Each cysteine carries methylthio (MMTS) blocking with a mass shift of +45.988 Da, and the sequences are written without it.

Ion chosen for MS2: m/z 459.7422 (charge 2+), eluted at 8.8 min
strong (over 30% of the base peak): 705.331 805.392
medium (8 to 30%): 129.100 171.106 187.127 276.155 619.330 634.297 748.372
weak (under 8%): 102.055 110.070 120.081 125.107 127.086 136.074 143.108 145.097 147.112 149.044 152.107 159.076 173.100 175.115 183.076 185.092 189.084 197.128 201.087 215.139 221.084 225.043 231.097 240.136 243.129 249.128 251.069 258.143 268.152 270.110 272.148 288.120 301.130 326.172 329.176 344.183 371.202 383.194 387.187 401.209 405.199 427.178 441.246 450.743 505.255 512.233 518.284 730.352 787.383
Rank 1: IGETLEEK
Assignment confidence: confident, 99%
Mods: none
Calculated mass: 917.4706 Da
Precursor mass error: -0.8 ppm
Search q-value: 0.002
Protein match: Triosephosphate isomerase (TPI1, P00942)
Species: Saccharomyces cerevisiae
Neutral mass: 917.470 Da
Cleavage: one end was not made by the enzyme
Order not fixed by the main ion series: none
What each peak is:
- 102.055: immonium E
- 147.112: y1
- 197.128: int. TL-H2O
- 215.139: int. TL
- 231.097: int. ET
- 258.143: y2-H2O
- 270.110: int. GET-H2O
- 276.155: y2
- 288.120: int. GET
- 326.172: int. ETL-H2O
- 344.183: int. ETL
- 383.194: b4-H2O
- 387.187: y3-H2O
- 401.209: b4
- 405.199: y3
- 450.743: precursor-H2O(2+)
- 518.284: y4
- 619.330: y5
- 730.352: y6-H2O
- 748.372: y6
- 787.383: y7-H2O
- 805.392: y7

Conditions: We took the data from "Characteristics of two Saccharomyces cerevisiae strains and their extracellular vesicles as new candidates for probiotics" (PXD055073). The analysed material came from Saccharomyces cerevisiae. Dried EV pellets were lysed in SDS/TCEP, alkylated with MMTS, processed by SP3 and digested with trypsin. Peptides ran on an Evosep One with an 88-min C18 gradient and an Orbitrap Exploris 480, positive-mode DDA with HCD. Sample details: material: extracellular vesicles. For digestion, trypsin was used.